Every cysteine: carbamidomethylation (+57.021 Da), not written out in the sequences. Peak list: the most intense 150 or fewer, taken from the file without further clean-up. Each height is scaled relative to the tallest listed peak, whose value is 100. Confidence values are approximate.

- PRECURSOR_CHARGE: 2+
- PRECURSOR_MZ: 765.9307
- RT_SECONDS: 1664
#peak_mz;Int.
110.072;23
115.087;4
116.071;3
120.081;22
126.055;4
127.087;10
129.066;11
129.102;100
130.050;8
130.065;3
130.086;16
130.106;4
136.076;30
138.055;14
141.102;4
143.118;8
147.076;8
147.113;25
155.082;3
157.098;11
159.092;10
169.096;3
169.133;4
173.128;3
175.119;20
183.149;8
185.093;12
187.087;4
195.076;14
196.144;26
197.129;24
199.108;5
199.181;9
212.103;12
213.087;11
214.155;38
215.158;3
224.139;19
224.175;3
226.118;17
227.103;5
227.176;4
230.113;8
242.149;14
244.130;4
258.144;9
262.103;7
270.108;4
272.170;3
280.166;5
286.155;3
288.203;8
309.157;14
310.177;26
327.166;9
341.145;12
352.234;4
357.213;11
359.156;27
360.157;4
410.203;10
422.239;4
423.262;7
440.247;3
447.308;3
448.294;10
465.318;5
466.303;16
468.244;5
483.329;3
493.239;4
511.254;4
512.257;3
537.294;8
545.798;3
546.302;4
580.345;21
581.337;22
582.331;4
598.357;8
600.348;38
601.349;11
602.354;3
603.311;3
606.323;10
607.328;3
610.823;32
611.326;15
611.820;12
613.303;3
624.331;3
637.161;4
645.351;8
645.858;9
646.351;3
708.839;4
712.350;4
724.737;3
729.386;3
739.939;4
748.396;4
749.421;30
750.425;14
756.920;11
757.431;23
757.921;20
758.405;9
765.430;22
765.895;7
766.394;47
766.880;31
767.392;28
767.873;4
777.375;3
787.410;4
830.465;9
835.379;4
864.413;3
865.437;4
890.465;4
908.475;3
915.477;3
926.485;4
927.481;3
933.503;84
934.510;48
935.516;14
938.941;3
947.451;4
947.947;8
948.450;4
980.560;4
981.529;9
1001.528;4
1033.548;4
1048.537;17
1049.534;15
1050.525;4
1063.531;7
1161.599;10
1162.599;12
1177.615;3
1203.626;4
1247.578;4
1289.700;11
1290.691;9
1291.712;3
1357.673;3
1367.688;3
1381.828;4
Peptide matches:
1. QIKLDPSPQTIYK (0.99)
Modified residues: none; Chemical formula: C70H115N17O21; Theoretical neutral mass: 1529.8453 Da; Precursor mass error: +1.0 ppm; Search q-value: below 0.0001; Protein match: Eukaryotic translation initiation factor 4 gamma 2 (EIF4G2, P78344); Order not shown by the fragments: Q1-I2, P6-S7, Q9-T10
Matched peaks:
* 129.102 = y1-H2O
* 130.086 = y1-NH3
* 136.076 = imm Y
* 147.113 = y1
* 214.155 = a2
* 215.158 = a2+i
* 224.139 = b2-H2O
* 242.149 = b2
* 309.157 = internal-PQT-H2O
* 310.177 = y2
* 327.166 = internal-PQT
* 352.234 = b3-H2O
* 357.213 = internal-KLD
* 410.203 = internal-PSPQ
* 423.262 = y3
* 440.247 = b8(2+)
* 465.318 = b4-H2O
* 466.303 = b4-NH3
* 483.329 = b4
* 511.254 = internal-PSPQT
* 545.798 = b10-H2O(2+)
* 580.345 = b5-H2O
* 581.337 = b5-NH3
* 598.357 = b5
* 603.311 = internal-PQTIY
* 624.331 = internal-PSPQTI
* 645.351 = y11(2+)
* 645.858 = y11(2+)+i
* 749.421 = y6
* 750.425 = y6+i
* 756.920 = precursor-H2O(2+)
* 757.431 = precursor-NH3(2+)
* 915.477 = y8-H2O
* 933.503 = y8
* 934.510 = y8+i
* 935.516 = y8+2i
* 1048.537 = y9
* 1049.534 = y9+i
* 1161.599 = y10
* 1162.599 = y10+i
* 1289.700 = y11

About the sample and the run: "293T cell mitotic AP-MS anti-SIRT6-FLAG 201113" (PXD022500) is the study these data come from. The origin of the sample is Homo sapiens. Experimental condition: strain: HEK293T; material: cells; treatment: paclitaxel (mitotic arrest); time: mitosis; medium: DMEM with 10% fetal bovine serum; extract: anti-FLAG immunoprecipitation, in-gel digest. Proteins were cut into peptides with trypsin. The instrument in this experiment was Q Exactive HF; ions were fragmented by HCD.